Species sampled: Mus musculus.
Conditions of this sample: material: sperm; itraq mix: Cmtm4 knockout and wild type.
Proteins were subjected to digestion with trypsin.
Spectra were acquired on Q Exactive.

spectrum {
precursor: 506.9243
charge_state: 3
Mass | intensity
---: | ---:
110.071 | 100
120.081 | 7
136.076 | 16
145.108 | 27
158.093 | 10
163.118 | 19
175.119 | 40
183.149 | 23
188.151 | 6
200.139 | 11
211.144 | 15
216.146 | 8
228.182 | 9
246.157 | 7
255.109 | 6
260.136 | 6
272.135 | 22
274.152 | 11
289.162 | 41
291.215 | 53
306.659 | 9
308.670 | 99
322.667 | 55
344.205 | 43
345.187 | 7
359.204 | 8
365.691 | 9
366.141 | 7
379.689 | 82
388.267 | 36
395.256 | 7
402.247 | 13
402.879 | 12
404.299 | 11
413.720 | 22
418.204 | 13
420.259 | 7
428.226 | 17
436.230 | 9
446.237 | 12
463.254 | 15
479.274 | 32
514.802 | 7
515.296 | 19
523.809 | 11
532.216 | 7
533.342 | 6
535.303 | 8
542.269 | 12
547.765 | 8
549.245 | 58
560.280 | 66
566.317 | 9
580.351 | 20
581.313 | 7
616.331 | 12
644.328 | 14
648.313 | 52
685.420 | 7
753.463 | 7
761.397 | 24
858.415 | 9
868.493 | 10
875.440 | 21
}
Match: [iTRAQ4plex]-AQYHNLVMENR
How sure: high
Not ruled out: none in contention
Precursor error: -1.3 ppm
Intensity explained: 52%
Bond coverage: 9 of 10
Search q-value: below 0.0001
Protein match: Dynein regulatory complex protein 10 (Iqcd, Q9D3V1)
Location: 300-310
Order not shown by the fragments: Y3-H4
Identified fragments: [(110.071, "imm(H)"), (136.076, "imm(Y)"), (145.108, "cleaved tag"), (158.093, "y1-NH3"), (175.119, "y1"), (188.151, "a1"), (216.146, "b1"), (272.135, "y2-NH3"), (289.162, "y2"), (322.667, "b4^2+"), (344.205, "b2"), (379.689, "b5^2+"), (418.204, "y3"), (436.230, "b6^2+"), (479.274, "a3"), (532.216, "y4-NH3"), (549.245, "y4"), (616.331, "a4"), (644.328, "b4"), (648.313, "y5"), (761.397, "y6"), (858.415, "y7-NH3"), (875.440, "y7")]